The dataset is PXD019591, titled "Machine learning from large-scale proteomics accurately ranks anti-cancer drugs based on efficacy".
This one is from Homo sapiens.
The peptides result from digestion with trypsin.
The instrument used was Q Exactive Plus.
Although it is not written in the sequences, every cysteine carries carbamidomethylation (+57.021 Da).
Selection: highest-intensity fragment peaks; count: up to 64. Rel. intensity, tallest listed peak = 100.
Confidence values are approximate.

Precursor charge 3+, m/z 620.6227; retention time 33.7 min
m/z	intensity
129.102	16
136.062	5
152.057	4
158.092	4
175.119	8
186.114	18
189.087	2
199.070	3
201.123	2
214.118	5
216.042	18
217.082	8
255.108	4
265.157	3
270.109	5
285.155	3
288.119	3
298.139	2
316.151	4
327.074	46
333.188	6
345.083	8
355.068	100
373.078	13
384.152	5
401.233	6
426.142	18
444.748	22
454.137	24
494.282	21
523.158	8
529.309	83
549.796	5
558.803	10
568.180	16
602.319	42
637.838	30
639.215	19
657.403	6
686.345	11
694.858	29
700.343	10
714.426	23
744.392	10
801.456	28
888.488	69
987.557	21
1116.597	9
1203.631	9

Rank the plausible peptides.
1) EY(+79.97)VNASEVSSGKPVSAR (99%)

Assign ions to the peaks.
175.119	y1+
333.188	y3+
529.309	y5+
265.157	y5++
657.403	y6+
714.426	y7+
801.456	y8+
401.233	y8++
888.488	y9+
444.748	y9++
987.557	y10+
494.282	y10++
1116.597	y11+
558.803	y11++
1203.631	y12+
602.319	y12++
637.838	y13++
694.858	y14++
744.392	y15++
373.078	b2+
158.092	y1-NH3+
549.796	y11-H2O++
686.345	y14-NH3++
355.068	b2-H2O+
454.137	b3-H2O+
568.180	b4-H2O+
639.215	b5-H2O+
345.083	a2+
189.087	int(SE-CO)
199.070	int(SE-H2O)
214.118	int(VN)
217.082	int(SE)
270.109	int(ASE-H2O)
285.155	int(VNA)
288.119	int(ASE)
298.139	int(SEV-H2O)
316.151	int(SEV)
216.042	immonium Y(ph)

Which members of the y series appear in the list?
y1, y3, y5, y6, y7, y8, y9, y10, y11, y12, y13, y14 and y15.